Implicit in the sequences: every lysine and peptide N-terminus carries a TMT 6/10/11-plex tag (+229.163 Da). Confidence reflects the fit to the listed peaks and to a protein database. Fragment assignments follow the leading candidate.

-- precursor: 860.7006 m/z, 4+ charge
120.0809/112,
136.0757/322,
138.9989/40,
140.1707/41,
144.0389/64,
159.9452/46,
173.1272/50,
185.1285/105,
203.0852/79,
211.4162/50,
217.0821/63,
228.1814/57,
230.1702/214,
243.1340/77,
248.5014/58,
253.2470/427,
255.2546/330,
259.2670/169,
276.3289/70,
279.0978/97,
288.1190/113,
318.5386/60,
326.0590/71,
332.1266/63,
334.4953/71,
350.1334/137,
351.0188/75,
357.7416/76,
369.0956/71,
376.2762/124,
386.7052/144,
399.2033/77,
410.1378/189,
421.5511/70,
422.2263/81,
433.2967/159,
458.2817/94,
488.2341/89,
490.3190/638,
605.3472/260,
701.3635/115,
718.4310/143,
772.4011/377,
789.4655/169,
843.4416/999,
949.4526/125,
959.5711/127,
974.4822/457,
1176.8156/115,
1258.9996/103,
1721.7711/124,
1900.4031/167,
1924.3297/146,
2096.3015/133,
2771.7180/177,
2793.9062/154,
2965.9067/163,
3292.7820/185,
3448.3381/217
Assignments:
immonium Y 136.0757
int(AI) 185.1285
int(AM) 203.0852
int(SE) 217.0821
whole tag 230.1702
int(IE) 243.1340
int(YD) 279.0978
int(SEA) 288.1190
int(EAM) 332.1266
int(YDA) 350.1334
y1 376.2762
int(MYD) 410.1378
y2 433.2967
b2 458.2817
y3 490.3190
y4 605.3472
b5 701.3635
y5 718.4310
b6 772.4011
y6 789.4655
b7 843.4416
y8 959.5711
b8 974.4822
Match: LDGEGAAMYDAAISLSEAMIELGIAIDGGK
Assignment confidence: highly likely
Elemental formula: C144[13C]8H249N33[15N]2O50S2
Calculated monoisotopic mass: 3438.7668 Da
Precursor error: +1.9 ppm
Intensity explained: 55%
Protein's organism: Pisum sativum
Measured neutral mass: 3438.773 Da
Residues the ladder does not order: L1-D2, G3-G5, Y9-L22, G23-I24

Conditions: Derived from Lathyrus oleraceus subsp. oleraceus. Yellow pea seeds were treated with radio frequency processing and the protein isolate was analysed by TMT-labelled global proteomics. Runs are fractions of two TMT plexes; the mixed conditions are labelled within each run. Sample conditions: material: seed protein isolate. The proteins had been digested by trypsin. The instrument in this experiment was Q Exactive.